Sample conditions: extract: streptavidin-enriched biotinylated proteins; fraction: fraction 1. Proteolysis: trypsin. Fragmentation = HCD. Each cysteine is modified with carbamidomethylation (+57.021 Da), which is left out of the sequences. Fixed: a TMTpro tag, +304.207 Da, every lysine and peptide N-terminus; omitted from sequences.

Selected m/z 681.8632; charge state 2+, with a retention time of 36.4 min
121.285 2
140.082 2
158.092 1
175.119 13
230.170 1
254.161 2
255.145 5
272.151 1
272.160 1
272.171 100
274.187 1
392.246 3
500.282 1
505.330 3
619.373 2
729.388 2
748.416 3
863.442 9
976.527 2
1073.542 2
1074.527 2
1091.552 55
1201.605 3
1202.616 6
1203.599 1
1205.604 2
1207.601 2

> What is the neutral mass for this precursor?
1361.712 Da = 2 × (m/z − 1.00728).

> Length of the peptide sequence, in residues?
Length: 9 residues.

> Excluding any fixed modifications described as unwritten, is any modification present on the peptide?
No modifications to list.

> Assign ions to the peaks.
y1-NH3 158.092
y1 175.119
y2-H2O 254.161
y2-NH3 255.145
y2 272.171
b1 392.246
y4 500.282
b2 505.330
b3 619.373
b4 748.416
b5 863.442
b6 976.527
b7-H2O 1073.542
b7-NH3 1074.527
b7 1091.552

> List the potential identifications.
  SINEDIDPR 0.99

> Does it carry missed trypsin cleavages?
None present.

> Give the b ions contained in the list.
b1, b2, b3, b4, b5, b6 and b7.